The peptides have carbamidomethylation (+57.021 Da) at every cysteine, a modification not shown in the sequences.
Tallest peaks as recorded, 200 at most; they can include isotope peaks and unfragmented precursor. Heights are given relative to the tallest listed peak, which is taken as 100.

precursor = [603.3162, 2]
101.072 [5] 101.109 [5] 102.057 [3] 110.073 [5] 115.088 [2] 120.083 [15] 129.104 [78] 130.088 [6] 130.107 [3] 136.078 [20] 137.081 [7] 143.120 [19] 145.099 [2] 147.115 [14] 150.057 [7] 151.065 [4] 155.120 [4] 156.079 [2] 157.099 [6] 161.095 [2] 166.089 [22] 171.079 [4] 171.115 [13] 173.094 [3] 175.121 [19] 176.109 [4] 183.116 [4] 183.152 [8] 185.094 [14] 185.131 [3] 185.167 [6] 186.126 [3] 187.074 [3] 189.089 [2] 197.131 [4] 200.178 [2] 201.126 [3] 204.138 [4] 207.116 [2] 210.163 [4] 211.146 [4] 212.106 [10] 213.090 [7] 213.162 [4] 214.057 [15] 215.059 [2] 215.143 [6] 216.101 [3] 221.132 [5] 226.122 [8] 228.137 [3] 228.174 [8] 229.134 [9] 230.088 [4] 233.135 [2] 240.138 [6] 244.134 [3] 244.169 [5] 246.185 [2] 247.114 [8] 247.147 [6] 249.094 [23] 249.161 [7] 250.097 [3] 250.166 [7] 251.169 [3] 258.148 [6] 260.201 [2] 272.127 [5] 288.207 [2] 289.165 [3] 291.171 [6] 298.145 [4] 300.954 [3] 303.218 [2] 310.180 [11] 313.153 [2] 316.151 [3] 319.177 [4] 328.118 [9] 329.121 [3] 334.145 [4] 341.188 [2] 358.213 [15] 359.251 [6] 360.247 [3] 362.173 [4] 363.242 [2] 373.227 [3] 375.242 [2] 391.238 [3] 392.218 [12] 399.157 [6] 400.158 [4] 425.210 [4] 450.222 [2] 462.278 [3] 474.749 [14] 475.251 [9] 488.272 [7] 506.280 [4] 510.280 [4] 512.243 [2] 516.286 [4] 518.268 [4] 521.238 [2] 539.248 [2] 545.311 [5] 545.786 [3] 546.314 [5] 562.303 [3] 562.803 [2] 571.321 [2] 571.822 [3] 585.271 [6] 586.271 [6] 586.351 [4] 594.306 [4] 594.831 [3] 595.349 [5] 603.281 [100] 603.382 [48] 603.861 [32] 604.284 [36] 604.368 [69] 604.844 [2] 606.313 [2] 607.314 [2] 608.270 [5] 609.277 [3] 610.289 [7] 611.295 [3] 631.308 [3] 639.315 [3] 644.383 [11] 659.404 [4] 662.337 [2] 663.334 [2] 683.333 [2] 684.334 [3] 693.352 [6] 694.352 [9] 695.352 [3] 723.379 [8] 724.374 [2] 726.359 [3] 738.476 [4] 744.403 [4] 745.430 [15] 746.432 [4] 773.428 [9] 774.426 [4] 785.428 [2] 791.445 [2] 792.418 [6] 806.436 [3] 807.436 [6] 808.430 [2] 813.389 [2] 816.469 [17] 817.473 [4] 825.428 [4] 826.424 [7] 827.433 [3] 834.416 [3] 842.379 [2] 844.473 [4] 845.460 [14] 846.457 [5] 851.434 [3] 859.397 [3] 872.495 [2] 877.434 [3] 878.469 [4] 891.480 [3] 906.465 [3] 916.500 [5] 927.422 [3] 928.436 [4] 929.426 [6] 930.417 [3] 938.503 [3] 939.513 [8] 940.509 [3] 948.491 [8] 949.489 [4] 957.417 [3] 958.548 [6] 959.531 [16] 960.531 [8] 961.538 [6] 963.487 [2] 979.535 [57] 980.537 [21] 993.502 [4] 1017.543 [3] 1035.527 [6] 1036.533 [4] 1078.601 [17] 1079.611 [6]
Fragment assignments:
m/z 129.104: y1-18
m/z 136.078: Y immonium
m/z 143.120: a2
m/z 147.115: y1
m/z 474.749: y8^2
m/z 171.115: b2
m/z 310.180: y2
m/z 475.251: y8^2 M+1
m/z 723.379: y6
m/z 948.491: y8
m/z 610.289: y5
m/z 1035.527: y9
m/z 130.088: y1-17
m/z 240.138: b3-18
m/z 258.148: b3
m/z 101.072: Q immonium
m/z 101.109: K immonium
m/z 425.210: y3
m/z 949.489: y8 M+1
m/z 1036.533: y9 M+1
m/z 518.268: y9^2
m/z 851.434: y7
m/z 130.107: y1-18 M+1
m/z 834.416: y7-17
m/z 611.295: y5 M+1
m/z 539.248: y4
m/z 521.238: y4-18
Hits:
1) AVSPQLANDYK 99%
Modifications: none | Chemical formula: C53H84N14O18 | Monoisotopic mass: 1204.6088 Da | Intensity explained: 18% | Backbone bonds with an ion: 9 of 10 | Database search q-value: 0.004 | Source protein: ABC transporter permease/substrate-binding protein (RAK27_00120, A0AAW9JP06) | Location: 342-352 | Species: Carnobacterium maltaromaticum

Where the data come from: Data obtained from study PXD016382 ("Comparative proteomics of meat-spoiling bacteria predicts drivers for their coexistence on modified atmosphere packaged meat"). Recorded for this sample: material: bacterial cells; medium: meat simulation medium; time: exponential growth phase. Protease for the digest: trypsin. Mass spectrometer: Q Exactive HF-X. Fragmentation method: HCD.